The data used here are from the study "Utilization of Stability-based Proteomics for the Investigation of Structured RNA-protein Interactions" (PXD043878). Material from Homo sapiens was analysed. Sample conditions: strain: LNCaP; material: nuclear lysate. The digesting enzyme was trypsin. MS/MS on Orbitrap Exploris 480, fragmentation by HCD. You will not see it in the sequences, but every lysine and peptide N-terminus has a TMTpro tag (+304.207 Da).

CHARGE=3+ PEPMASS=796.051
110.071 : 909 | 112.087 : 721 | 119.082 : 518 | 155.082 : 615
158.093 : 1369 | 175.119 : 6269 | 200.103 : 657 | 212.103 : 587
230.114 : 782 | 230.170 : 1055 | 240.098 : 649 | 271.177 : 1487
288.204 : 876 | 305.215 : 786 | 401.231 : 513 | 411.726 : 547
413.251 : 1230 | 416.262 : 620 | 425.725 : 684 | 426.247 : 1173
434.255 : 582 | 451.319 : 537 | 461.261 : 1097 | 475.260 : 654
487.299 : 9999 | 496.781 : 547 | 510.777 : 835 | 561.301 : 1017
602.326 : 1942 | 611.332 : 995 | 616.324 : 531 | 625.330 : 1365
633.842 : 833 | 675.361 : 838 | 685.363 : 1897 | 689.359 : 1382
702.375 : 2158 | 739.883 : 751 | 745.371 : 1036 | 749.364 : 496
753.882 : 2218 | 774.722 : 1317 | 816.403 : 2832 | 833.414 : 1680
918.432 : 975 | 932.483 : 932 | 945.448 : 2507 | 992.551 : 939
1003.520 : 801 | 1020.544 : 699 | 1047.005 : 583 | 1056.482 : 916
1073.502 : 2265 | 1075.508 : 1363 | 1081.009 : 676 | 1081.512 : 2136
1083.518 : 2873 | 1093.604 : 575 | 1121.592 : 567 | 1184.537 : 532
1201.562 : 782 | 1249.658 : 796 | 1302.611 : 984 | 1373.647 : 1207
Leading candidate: EREMVATQQEMM(ox)DAQLR
Est. probability: 0.80
Runners-up: EREMVATQQEM(ox)MDAQLR, 0.15
Localization is not certain.
Protein match: NADH dehydrogenase [ubiquinone] 1 beta subcomplex subunit 7 (NDUFB7, P17568)
Species: Homo sapiens
Precursor neutral mass: 2385.131 Da
Explained peaks for the leading candidate:
110.071 : 909 (none) | 112.087 : 721 (immonium R-NH3) | 119.082 : 518 (none) | 155.082 : 615 (none)
158.093 : 1369 (y1-NH3+) | 175.119 : 6269 (y1+) | 200.103 : 657 (internal AQ) | 212.103 : 587 (internal TQ-H2O)
230.114 : 782 (internal TQ) | 230.170 : 1055 (none) | 240.098 : 649 (none) | 271.177 : 1487 (y2-NH3+)
288.204 : 876 (y2+) | 305.215 : 786 (tag ion) | 401.231 : 513 (none) | 411.726 : 547 (none)
413.251 : 1230 (none) | 416.262 : 620 (y3+) | 425.725 : 684 (b4++) | 426.247 : 1173 (none)
434.255 : 582 (b1+) | 451.319 : 537 (none) | 461.261 : 1097 (none) | 475.260 : 654 (b5++)
487.299 : 9999 (y4+) | 496.781 : 547 (none) | 510.777 : 835 (b6++) | 561.301 : 1017 (b7++)
602.326 : 1942 (y5+) | 611.332 : 995 (none) | 616.324 : 531 (b8-H2O++) | 625.330 : 1365 (b8++)
633.842 : 833 (none) | 675.361 : 838 (none) | 685.363 : 1897 (y6-CH4SO+) | 689.359 : 1382 (b9++)
702.375 : 2158 (b3-NH3+) | 739.883 : 751 (none) | 745.371 : 1036 (b10-NH3++) | 749.364 : 496 (y6+)
753.882 : 2218 (b10++) | 774.722 : 1317 (p-CH4SO+++) | 816.403 : 2832 (y7-CH4SO+) | 833.414 : 1680 (b4-NH3+)
918.432 : 975 (none) | 932.483 : 932 (b5-NH3+) | 945.448 : 2507 (y8-CH4SO+) | 992.551 : 939 (a6+)
1003.520 : 801 (b6-NH3+) | 1020.544 : 699 (b6+) | 1047.005 : 583 (none) | 1056.482 : 916 (none)
1073.502 : 2265 (y9-CH4SO+) | 1075.508 : 1363 (none) | 1081.009 : 676 (none) | 1081.512 : 2136 (none)
1083.518 : 2873 (none) | 1093.604 : 575 (a7+) | 1121.592 : 567 (b7+) | 1184.537 : 532 (none)
1201.562 : 782 (y10-CH4SO+) | 1249.658 : 796 (b8+) | 1302.611 : 984 (y11-CH4SO+) | 1373.647 : 1207 (y12-CH4SO+)